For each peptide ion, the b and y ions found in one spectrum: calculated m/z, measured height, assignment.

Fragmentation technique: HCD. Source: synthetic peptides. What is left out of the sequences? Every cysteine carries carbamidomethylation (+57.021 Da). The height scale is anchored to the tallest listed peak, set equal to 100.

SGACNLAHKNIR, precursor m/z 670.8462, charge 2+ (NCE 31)
1. 738.44(100) y6+
2. 667.40(85) y5+
3. 563.30(48) y9++
4. 530.34(39) y4+
5. 965.56(39) y8+
6. 175.12(38) y1+
7. 811.35(33) b8+
8. 402.25(31) y3+
9. 851.52(30) y7+
10. 598.82(27) y10++
11. 627.33(18) y11++
12. 603.26(17) b6+
13. 939.45(16) b9+
14. 1125.59(14) y9+
15. 145.06(11) b2+
16. 216.10(11) b3+
17. 288.20(10) y2+
18. 376.13(8) b4+
19. 674.29(8) b7+
20. 490.17(7) b5+
21. 1053.49(7) b10+
22. 1166.57(7) b11+

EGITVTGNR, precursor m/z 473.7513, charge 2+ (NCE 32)
1. 447.23(100) y4+
2. 647.35(82) y6+
3. 546.30(48) y5+
4. 346.18(21) y3+
5. 187.07(20) b2+
6. 175.12(6) y1+
7. 300.16(4) b3+
8. 760.43(4) y7+
9. 817.45(4) y8+
10. 401.20(3) b4+
11. 289.16(1) y2+

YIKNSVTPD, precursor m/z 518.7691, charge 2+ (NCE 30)
1. 231.10(100) y2+
2. 760.38(11) y7+
3. 332.15(10) y3+
4. 806.44(10) b7+
5. 519.29(4) b4+
6. 705.39(4) b6+
7. 277.15(3) b2+
8. 403.72(2) b7++
9. 606.32(1) b5+

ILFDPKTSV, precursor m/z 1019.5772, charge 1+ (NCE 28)
1. 531.31(100) y5+
2. 815.47(22) b7+
3. 902.50(13) b8+
4. 646.34(8) y6+
5. 793.41(7) y7+
6. 714.42(6) b6+
7. 227.18(5) b2+
8. 489.27(5) b4+
9. 434.26(4) y4+
10. 906.49(3) y8+

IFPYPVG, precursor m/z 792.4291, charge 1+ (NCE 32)
1. 272.16(100) y3+
2. 261.16(18) b2+
3. 532.28(13) y5+
4. 358.21(8) b3+
5. 435.22(8) y4+
6. 679.34(4) y6+
7. 175.11(3) y2+

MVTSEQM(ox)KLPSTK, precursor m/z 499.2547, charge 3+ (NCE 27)
1. 633.32(100) y11++
2. 682.86(27) y12++
3. 432.25(13) y4+
4. 231.12(12) b2+
5. 582.80(11) y10++
6. 147.11(3) y1+
7. 539.28(3) y9++
8. 248.16(2) y2+
9. 474.76(2) y8++
10. 545.33(2) y5+
11. 673.42(2) y6+
12. 820.46(2) y7+
13. 948.52(1) y8+

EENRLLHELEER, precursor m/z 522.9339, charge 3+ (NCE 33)
1. 675.33(100) y5+
2. 546.29(74) y4+
3. 755.40(66) b6+
4. 406.70(58) y6++
5. 511.26(51) b8++
6. 304.16(47) y2+
7. 446.74(42) b7++
8. 175.12(34) y1+
9. 812.39(28) y6+
10. 642.32(26) b5+
11. 654.85(23) y10++
12. 719.38(19) y11++
13. 529.24(13) b4+
14. 632.32(11) b10++
15. 567.80(8) b9++
16. 892.46(8) b7+
17. 265.12(6) b4++
18. 463.24(6) y7++
19. 259.09(4) b2+
20. 321.66(4) b5++
21. 519.78(4) y8++
22. 696.84(4) b11++
23. 925.47(4) y7+

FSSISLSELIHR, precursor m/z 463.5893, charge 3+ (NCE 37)
1. 754.42(100) y6+
2. 954.54(89) y8+
3. 538.35(42) y4+
4. 175.12(40) y1+
5. 425.26(38) y3+
6. 312.18(31) y2+
7. 867.50(28) y7+
8. 667.39(27) y5+
9. 235.11(15) b2+
10. 377.71(6) y6++
11. 477.77(5) y8++
12. 156.59(2) y2++
13. 322.14(2) b3+
14. 1067.62(2) y9+
15. 213.13(1) y3++
16. 269.68(1) y4++
17. 334.20(1) y5++
18. 434.26(1) y7++

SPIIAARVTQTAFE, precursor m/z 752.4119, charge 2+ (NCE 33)
1. 295.13(100) y2+
2. 298.18(71) b3+
3. 1209.69(55) b12+
4. 1093.56(48) y10+
5. 148.06(42) y1+
6. 185.09(40) b2+
7. 1206.65(36) y11+
8. 411.26(23) b4+
9. 1037.61(23) b10+
10. 569.83(22) b11++
11. 1022.53(21) y9+
12. 909.55(17) b9+
13. 709.44(15) b7+
14. 1138.66(15) b11+
15. 482.30(12) b5+
16. 808.50(11) b8+
17. 1319.73(11) y12+
18. 519.31(9) b10++
19. 951.49(7) y8+
20. 455.28(5) b9++
21. 366.17(4) y3+
22. 553.33(4) b6+
23. 467.21(3) y4+
24. 605.35(3) b12++
25. 1356.76(3) b13+
26. 595.27(2) y5+
27. 696.32(1) y6+

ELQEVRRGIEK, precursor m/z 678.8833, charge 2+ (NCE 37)
1. 605.83(100) b10++
2. 429.27(29) y7++
3. 147.11(27) y1+
4. 614.36(26) y10++
5. 243.13(17) b2+
6. 446.26(15) y4+
7. 484.77(14) b8++
8. 276.16(11) y2+
9. 541.31(11) b9++
10. 371.19(10) b3+
11. 602.36(10) y5+

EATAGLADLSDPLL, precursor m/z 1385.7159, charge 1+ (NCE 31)
1. 342.24(100) y3+
2. 729.34(72) b8+
3. 543.28(64) b6+
4. 614.31(45) b7+
5. 842.43(42) b9+
6. 430.19(33) b5+
7. 457.27(28) y4+
8. 373.17(22) b4+
9. 1044.48(21) b11+
10. 302.13(18) b3+
11. 245.19(15) y2+

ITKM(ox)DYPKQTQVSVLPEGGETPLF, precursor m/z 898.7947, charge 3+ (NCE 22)
1. 1160.08(100) b21++
2. 376.22(83) y3+
3. 874.97(58) b15++
4. 946.45(28) y9+
5. 818.42(25) b14++
6. 1109.56(17) b20++
7. 725.37(14) b12++
8. 1059.54(10) y10+
9. 768.36(9) b6+
10. 477.27(8) y4+
11. 988.01(7) b17++
12. 1265.15(7) b23++
13. 1045.54(6) y19++
14. 166.09(5) y1+
15. 768.89(5) b13++
16. 279.17(4) y2+
17. 675.84(3) b11++
18. 1245.64(3) y12+
19. 1748.93(3) b15+
20. 605.30(2) b5+
21. 720.36(2) y7+
22. 1045.04(2) b19++

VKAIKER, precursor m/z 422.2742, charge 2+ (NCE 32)
1. 616.38(100) y5+
2. 175.12(33) y1+
3. 372.74(25) y6++
4. 545.34(19) y4+
5. 432.26(15) y3+
6. 744.47(11) y6+
7. 228.17(6) b2+
8. 304.16(4) y2+
9. 299.21(3) b3+
10. 308.69(3) y5++